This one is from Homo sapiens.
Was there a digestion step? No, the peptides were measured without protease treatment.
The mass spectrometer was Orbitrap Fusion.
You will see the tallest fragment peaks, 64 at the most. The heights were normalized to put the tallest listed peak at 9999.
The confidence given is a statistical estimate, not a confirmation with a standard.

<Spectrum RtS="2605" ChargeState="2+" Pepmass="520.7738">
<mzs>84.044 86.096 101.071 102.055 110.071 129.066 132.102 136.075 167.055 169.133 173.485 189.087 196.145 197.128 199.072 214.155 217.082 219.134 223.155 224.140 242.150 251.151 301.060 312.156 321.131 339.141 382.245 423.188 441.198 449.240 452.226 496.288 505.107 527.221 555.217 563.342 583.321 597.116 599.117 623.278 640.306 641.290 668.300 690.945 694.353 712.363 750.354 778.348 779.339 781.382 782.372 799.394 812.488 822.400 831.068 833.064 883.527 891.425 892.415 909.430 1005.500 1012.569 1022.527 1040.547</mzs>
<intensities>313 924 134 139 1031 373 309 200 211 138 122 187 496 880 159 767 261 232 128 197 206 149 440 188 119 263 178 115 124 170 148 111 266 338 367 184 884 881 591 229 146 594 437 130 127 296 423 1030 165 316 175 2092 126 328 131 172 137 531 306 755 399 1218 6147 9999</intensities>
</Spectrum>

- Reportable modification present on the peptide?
  No, none to report.

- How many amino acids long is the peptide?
  9 residues long.

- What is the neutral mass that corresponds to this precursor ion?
  A neutral mass of 1039.533 Da follows from (m/z − 1.00728) × 2.

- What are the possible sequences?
  QISESNHLI - confident, 99%

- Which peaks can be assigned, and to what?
  - imm(E-18), 84.044
- imm(L/I), 86.096
- a1, 101.071
- imm(E), 102.055
- imm(H), 110.071
- y1, 132.102
- a2, 214.155
- b2-18, 224.140
- b2, 242.150
- b3-17, 312.156
- internal-SNH-18, 321.131
- internal-SNH, 339.141
- y3, 382.245
- b4-17, 441.198
- internal-SNHL, 452.226
- y4, 496.288
- y5, 583.321
- b6-18, 641.290
- y6-18, 694.353
- y6, 712.363
- b7-18, 778.348
- b7-17, 779.339
- y7-18, 781.382
- y7-17, 782.372
- y7, 799.394
- b8-18, 891.425
- b8-17, 892.415

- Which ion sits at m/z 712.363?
  That's y6 at m/z 712.363, in other words the last 6 residues (ESNHLI), charge 1+.

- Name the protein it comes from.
  Exocyst complex component 1 (EXOC1, Q9NV70), residues 251 to 259.

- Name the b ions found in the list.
  b2.

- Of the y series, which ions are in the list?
  y1, y3, y4, y5, y6 and y7.